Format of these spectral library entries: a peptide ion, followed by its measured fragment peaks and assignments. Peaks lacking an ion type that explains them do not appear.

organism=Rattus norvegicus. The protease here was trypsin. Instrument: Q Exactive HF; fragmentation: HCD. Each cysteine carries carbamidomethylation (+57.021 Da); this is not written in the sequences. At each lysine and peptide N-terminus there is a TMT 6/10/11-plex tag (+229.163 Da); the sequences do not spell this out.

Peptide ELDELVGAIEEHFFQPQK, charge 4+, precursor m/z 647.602
101.0712 76 Imm-Q
110.0718 135 Imm-H
120.0812 86 Imm-F
226.1182 43 int(QP)
230.1699 61 intact tag
267.1080 55 int(EH)
285.1348 46 int(HF)
301.1980 277 y3^2
359.2137 46 b1
376.2762 340 y1
396.1537 47 int(EEH)
472.3034 39 b2
487.3126 49 y2-NH3
504.3379 124 y2
543.2183 47 int(EEHF)
580.8271 51 y7^2
587.3245 194 b3
601.3886 999 y3
688.3698 41 a4
712.4227 73 y4-NH3
716.3683 958 b4
729.4454 80 y4
766.4040 47 y10^2
782.9029 63 b12^2
811.4338 38 b5-H2O
821.9265 39 y12-NH3^2
829.4525 850 b5
876.5172 158 y5
879.9682 40 y13^2
880.4656 48 y13^2 isotope
928.5179 90 b6
985.5488 88 b7
1023.5831 114 y6
1056.5760 51 b8
1427.7417 48 b11
Reliability: confident, 99%